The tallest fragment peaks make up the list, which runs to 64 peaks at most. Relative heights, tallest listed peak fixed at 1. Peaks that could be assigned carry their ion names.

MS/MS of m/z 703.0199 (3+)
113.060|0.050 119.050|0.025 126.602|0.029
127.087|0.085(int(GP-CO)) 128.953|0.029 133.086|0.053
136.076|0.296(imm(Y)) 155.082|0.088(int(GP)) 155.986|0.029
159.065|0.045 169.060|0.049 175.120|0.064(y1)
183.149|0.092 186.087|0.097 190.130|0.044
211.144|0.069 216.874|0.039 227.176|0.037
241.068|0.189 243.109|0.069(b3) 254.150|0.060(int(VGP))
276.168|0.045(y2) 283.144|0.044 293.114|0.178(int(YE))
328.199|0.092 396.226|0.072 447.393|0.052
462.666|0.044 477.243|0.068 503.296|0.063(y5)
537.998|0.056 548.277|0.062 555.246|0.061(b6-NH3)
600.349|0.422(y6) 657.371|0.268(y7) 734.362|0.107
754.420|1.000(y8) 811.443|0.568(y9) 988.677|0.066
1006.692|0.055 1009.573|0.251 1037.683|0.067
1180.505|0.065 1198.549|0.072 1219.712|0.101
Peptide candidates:
  AGNLTN(+0.98)AYVYEVGPGPGGITR	85%
  AGN(+0.98)LTNAYVYEVGPGPGGITR	5%
The doubt is over which residue is modified.
Mods: deamidation on N6
Elemental formula: C93H143N25O31
Calculated mass: 2106.0382 Da
Explained intensity: 60%
Cleavages seen: 8 of 20
Protein's organism: Homo sapiens
Precursor neutral mass: 2106.038 Da
Order not fixed by the main ion series: A1-N3, L4-V12, G17-I19

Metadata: The sample under study is from Homo sapiens. Proteins were cut into peptides with trypsin. Ion dissociation was performed by HCD.